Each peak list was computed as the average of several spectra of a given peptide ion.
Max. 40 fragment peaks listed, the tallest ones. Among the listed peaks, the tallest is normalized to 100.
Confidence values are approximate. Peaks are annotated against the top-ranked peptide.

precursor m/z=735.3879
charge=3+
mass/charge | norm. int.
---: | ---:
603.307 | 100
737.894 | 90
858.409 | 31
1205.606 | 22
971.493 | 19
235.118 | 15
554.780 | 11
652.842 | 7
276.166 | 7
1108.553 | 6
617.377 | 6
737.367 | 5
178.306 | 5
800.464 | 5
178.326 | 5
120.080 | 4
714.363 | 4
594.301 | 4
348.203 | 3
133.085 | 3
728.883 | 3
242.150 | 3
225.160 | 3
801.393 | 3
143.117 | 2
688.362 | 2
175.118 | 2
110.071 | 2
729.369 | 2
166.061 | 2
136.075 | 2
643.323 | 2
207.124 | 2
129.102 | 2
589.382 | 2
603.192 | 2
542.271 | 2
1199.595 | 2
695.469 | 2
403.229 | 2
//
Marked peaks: 175.12 y1+; 276.17 y2+; 542.27 y4+; 643.32 y5+; 714.36 y6+; 801.39 y7+; 858.41 y8+; 971.49 y9+; 1108.55 y10+; 554.78 y10++; 1205.61 y11+; 603.31 y11++; 652.84 y12++; 688.36 y13++; 737.89 y14++; 594.30 y11-H2O++; 728.88 y14-H2O++; 207.12 PH-CO internal; 235.12 PH internal; 348.20 PHI internal; 110.07 immonium H
Top candidate: LLSMAN(+0.98)VVAVPHIGSATHETR, probability 0.99
Elemental formula: C95H158N28O30S | Calculated mass: 2203.1419 Da | Explained intensity: 86% | Source protein: Glyoxylate/hydroxypyruvate reductase B (ghrB, P37666)

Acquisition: The sample was sourced from Escherichia coli. The fragments were produced by HCD.